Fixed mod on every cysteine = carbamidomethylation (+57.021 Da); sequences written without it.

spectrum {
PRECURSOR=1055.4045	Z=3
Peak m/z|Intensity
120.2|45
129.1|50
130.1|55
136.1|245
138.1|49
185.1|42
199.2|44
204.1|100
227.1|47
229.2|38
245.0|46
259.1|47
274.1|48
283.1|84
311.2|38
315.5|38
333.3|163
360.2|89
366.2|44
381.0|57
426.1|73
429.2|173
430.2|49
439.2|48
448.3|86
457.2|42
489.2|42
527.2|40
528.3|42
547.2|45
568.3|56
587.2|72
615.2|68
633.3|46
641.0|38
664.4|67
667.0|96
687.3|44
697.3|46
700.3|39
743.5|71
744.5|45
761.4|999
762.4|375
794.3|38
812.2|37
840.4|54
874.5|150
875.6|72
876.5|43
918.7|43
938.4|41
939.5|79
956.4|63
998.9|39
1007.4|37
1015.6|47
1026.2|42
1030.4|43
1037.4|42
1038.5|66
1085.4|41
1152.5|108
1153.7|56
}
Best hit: YFDTNSEVEEES(ph)EEDEDYIPSEDWK [0.98]
Elemental formula: C133H183N28O60P | Precursor mass error: +1.6 ppm | Cleavages seen: 11 of 24 | Protein match: Mesoderm induction early response protein 1 (MIER1, Q8N108) | Location: 155-179 | Neutral mass: 3163.192 Da
Peak identities:
120.2	Imm-F
130.1	y1-NH3
136.1	Imm-Y
283.1	a2
311.2	b2
333.3	y2
429.2	b7^2
448.3	y3
664.4	y5
743.5	y6-H2O
761.4	y6
762.4	y6 M+1
840.4	b7-NH3
874.5	y7
875.6	y7 M+1
938.4	b8-H2O
939.5	b8-NH3
956.4	b8
1015.6	b17-H3PO4^2
1037.4	y8
1085.4	b9
1152.5	y9

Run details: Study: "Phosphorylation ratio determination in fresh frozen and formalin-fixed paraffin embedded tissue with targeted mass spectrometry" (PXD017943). In terms of species, the sample is from Homo sapiens. Experimental condition: material: fresh frozen brain tissue; clinical group: glioblastoma multiforme. Measured on Orbitrap Fusion Lumos. Fragment m/z values are accurate only to about 0.5.